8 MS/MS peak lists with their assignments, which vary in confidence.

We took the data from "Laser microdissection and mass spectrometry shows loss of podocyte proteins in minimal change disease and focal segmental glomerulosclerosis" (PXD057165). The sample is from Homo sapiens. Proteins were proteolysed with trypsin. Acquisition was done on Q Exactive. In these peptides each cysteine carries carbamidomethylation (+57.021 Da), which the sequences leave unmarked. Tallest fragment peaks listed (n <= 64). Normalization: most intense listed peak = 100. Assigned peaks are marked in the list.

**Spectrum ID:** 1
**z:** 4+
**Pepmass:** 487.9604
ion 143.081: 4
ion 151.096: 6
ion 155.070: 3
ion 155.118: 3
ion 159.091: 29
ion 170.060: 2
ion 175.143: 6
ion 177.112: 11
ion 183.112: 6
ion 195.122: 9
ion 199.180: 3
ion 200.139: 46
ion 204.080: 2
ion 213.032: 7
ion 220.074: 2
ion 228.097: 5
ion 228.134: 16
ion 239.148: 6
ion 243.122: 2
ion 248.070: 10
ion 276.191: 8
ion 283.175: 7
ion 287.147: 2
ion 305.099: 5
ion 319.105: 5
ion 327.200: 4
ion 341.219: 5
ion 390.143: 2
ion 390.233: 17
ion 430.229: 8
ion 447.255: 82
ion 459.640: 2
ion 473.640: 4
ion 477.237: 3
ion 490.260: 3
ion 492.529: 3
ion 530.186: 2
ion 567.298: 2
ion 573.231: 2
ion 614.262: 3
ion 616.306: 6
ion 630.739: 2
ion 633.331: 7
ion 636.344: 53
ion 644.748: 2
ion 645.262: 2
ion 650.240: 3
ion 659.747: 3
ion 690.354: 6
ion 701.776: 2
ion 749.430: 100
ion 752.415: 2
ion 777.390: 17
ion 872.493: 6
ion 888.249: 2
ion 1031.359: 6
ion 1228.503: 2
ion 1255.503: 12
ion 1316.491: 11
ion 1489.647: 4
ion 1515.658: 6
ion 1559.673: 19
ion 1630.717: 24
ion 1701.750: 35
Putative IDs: not identified

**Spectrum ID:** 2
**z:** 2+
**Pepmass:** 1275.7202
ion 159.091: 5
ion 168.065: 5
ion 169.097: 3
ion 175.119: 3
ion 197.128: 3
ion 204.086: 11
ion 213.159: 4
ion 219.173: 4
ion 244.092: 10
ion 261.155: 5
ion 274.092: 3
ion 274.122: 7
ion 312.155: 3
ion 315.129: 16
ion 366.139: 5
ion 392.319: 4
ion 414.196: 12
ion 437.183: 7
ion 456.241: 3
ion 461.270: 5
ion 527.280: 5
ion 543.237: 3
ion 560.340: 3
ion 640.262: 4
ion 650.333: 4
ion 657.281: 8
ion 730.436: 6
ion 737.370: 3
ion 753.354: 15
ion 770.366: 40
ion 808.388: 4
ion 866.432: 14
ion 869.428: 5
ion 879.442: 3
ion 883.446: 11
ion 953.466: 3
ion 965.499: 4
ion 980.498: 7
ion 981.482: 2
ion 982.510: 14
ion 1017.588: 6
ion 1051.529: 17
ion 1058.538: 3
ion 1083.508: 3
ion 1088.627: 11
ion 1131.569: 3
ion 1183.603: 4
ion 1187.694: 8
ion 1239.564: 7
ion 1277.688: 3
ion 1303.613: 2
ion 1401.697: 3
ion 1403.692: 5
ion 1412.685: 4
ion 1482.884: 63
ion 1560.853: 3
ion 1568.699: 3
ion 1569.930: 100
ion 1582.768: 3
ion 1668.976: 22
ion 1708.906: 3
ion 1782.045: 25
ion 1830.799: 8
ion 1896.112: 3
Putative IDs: unassigned

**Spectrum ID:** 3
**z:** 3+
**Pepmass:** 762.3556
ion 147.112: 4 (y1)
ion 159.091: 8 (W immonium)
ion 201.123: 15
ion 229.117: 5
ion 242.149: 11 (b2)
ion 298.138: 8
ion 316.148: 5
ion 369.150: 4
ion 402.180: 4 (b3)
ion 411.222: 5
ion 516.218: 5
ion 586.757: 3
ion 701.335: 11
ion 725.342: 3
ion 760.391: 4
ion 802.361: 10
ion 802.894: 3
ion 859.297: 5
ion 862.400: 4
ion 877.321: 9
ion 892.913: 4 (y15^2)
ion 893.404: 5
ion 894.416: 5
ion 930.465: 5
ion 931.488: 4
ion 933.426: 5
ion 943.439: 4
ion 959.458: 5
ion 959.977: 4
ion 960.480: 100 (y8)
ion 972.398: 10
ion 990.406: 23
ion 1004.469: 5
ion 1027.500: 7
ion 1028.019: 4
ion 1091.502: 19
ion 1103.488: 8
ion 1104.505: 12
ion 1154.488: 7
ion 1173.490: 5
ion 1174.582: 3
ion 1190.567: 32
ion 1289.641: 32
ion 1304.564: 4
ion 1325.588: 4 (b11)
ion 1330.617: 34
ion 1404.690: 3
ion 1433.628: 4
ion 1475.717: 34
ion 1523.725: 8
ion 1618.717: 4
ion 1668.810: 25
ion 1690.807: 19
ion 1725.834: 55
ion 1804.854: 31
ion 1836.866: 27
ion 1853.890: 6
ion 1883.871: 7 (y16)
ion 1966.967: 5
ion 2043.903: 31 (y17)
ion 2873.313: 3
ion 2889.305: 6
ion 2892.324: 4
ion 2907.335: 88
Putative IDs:
* IQCVDGEWTTLPTCVEQVK + a sodium ion in place of a proton (+21.982 Da) (site open) (confidence 35%)

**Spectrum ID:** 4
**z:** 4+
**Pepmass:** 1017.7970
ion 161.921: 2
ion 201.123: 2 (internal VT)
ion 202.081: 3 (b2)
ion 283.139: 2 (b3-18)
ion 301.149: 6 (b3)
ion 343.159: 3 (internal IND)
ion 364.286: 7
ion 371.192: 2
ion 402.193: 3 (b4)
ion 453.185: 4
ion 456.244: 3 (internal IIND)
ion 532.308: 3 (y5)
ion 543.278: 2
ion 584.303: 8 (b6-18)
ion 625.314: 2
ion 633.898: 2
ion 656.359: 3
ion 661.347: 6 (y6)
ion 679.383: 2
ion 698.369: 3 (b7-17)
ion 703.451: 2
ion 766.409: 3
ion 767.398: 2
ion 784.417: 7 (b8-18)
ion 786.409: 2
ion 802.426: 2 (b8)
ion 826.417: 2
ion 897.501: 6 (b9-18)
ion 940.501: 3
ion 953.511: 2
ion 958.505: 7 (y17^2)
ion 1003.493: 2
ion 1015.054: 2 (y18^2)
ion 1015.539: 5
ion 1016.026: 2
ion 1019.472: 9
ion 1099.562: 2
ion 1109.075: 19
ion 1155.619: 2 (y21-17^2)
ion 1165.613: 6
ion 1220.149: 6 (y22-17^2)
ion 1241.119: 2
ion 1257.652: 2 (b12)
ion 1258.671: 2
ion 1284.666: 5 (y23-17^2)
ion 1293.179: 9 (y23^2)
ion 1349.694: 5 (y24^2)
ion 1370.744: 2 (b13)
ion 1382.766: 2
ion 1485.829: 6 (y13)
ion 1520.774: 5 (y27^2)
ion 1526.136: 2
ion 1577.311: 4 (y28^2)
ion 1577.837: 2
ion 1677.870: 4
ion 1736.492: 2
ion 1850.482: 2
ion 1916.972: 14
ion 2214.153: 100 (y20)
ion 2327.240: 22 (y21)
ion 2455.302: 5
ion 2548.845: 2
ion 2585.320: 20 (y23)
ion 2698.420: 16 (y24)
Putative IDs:
* NSVTSLLSIINDLLEQ[Deamidated]LGQLDTVDLNKLNEIEGTLNK (confidence 25%)
* NSVTSLLSIINDLLEQLGQLDTVDLN[Deamidated]KLNEIEGTLNK (confidence 20%)
* NSVTSLLSIINDLLEQLGQLDTVDLNKLN[Deamidated]EIEGTLNK (confidence 20%)
* NSVTSLLSIINDLLEQLGQ[Deamidated]LDTVDLNKLNEIEGTLNK (confidence 20%)
The site of the modification is ambiguous.

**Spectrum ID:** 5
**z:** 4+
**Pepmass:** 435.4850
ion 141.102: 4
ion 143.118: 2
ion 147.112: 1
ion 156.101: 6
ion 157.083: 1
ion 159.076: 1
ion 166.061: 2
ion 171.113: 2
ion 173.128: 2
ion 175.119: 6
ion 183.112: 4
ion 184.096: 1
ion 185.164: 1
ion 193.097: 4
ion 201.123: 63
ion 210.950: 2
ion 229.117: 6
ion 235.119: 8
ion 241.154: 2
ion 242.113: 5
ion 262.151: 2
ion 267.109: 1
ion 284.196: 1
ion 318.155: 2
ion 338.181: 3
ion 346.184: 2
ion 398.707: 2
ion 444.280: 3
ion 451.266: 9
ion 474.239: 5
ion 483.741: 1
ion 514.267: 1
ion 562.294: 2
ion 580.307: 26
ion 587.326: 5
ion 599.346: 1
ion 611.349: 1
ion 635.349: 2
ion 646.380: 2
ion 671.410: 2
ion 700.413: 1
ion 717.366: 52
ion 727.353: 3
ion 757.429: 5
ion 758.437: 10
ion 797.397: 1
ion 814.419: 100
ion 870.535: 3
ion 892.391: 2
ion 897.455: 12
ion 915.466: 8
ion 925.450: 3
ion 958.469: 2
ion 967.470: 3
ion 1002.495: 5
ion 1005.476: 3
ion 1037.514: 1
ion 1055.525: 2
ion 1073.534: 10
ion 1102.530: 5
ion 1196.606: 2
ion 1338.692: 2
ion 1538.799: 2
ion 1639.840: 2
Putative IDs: not identified

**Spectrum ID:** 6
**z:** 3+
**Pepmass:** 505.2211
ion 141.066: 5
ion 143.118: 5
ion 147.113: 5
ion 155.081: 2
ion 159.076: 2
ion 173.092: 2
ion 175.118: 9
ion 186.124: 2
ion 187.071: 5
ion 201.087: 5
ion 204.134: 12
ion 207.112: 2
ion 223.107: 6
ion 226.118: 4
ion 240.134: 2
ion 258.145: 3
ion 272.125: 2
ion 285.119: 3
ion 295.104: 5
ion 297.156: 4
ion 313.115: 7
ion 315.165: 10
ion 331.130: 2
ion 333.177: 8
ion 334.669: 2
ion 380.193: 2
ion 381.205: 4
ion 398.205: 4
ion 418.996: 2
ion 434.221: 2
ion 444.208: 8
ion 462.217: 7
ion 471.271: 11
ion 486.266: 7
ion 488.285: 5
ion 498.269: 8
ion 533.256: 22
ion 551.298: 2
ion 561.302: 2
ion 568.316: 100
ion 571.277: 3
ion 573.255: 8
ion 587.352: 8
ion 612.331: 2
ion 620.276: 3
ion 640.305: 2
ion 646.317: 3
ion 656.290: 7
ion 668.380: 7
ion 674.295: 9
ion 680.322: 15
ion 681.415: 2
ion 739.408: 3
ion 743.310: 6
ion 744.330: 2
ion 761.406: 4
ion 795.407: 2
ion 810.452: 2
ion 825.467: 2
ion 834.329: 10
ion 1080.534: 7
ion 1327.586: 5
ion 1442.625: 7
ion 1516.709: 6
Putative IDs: none found

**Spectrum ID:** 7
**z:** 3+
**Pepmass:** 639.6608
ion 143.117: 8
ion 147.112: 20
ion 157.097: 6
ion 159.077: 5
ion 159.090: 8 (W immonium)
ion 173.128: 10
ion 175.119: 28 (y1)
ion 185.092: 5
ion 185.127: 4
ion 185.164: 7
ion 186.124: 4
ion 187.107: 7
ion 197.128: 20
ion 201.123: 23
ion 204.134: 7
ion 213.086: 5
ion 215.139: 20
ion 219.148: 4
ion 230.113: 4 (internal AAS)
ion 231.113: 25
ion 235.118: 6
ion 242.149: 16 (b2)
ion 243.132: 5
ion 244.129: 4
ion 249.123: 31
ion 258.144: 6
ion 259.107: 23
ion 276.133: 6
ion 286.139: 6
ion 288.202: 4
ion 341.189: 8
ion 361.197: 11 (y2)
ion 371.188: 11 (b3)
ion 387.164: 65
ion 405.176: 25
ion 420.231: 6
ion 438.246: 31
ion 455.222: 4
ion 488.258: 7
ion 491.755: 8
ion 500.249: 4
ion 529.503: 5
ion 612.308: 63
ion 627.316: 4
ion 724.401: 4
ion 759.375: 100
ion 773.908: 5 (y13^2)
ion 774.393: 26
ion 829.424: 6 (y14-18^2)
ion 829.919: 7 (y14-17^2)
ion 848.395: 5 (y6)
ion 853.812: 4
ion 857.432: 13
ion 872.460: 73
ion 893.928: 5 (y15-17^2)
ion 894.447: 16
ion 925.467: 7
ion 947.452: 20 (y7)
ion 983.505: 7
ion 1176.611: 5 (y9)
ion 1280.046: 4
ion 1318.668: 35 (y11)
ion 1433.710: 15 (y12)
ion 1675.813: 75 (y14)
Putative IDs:
* LQELDAASK[Methyl]VTEQEWR (confidence 85%)
Order taken from the database: L1-Q2, S8-K9, T11-E14

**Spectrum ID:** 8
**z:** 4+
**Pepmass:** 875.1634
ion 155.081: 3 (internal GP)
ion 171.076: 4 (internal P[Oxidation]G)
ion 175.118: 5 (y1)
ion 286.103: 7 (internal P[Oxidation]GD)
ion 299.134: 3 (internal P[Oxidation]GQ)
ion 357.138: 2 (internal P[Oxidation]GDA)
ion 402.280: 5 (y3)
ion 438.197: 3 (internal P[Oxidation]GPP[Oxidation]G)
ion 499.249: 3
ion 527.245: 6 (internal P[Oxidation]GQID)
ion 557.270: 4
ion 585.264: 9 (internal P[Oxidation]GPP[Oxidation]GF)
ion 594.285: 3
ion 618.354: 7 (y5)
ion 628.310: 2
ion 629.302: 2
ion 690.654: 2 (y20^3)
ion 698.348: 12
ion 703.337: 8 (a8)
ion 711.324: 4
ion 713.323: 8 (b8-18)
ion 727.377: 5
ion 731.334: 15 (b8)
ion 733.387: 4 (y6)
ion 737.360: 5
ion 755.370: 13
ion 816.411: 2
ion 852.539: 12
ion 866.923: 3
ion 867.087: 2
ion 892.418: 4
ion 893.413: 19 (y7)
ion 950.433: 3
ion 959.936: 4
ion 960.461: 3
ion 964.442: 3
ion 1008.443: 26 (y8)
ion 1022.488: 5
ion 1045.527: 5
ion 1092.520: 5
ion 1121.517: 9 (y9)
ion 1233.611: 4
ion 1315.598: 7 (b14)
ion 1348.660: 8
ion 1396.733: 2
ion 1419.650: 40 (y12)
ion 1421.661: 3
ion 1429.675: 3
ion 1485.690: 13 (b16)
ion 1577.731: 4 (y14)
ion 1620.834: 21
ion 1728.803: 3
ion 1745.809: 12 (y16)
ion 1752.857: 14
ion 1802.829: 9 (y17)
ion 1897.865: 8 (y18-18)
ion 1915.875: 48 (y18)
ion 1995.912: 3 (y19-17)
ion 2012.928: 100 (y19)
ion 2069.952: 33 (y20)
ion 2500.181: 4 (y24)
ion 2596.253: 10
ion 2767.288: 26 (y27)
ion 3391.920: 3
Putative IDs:
* GFP[Oxidation]GDAGLP[Oxidation]GPP[Oxidation]GFLGPP[Oxidation]GPAGTP[Oxidation]GQIDCDTDVKR (confidence 55%)